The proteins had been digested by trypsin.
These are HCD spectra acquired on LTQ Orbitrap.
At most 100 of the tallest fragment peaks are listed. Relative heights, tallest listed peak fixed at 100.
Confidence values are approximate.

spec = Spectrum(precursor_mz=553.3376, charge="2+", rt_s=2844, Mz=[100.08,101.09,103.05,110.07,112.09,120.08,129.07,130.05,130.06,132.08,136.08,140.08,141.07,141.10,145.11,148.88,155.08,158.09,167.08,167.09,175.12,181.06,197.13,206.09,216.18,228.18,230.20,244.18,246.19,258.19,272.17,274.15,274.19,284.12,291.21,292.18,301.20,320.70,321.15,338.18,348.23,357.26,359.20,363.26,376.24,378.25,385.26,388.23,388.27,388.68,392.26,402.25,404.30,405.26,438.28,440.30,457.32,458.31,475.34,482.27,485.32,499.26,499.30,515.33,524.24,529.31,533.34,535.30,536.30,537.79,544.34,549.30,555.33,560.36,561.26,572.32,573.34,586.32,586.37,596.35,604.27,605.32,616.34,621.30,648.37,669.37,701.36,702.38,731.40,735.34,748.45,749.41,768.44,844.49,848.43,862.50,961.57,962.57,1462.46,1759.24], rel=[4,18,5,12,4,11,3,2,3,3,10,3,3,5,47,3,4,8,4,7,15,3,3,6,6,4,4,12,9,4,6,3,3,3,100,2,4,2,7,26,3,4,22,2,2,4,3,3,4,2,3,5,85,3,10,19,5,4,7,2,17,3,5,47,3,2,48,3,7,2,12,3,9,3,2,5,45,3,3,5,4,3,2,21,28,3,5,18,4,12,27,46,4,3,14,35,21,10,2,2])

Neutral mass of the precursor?
With 1.00728 as the proton mass, (m/z − 1.00728) × 2 = 1104.661 Da.

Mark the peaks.
- 291.21: y1
- 404.30: y2
- 533.34: y3
- 648.37: y4
- 749.41: y5
- 862.50: y6
- 244.18: b1
- 357.26: b2
- 458.31: b3
- 573.34: b4
- 702.38: b5
- 274.19: y1-NH3
- 515.33: y3-H2O
- 731.40: y5-H2O
- 844.49: y6-H2O
- 440.30: b3-H2O
- 555.33: b4-H2O
- 216.18: a1
- 544.34: prec-H2O++
- 145.11: whole tag

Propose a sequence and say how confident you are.
[iTRAQ4plex]-VLTDELK[iTRAQ4plex] (firm, 99%)

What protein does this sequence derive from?
Transforming growth factor-beta-induced protein ig-h3 (TGFBI, Q15582), residues 180 to 186.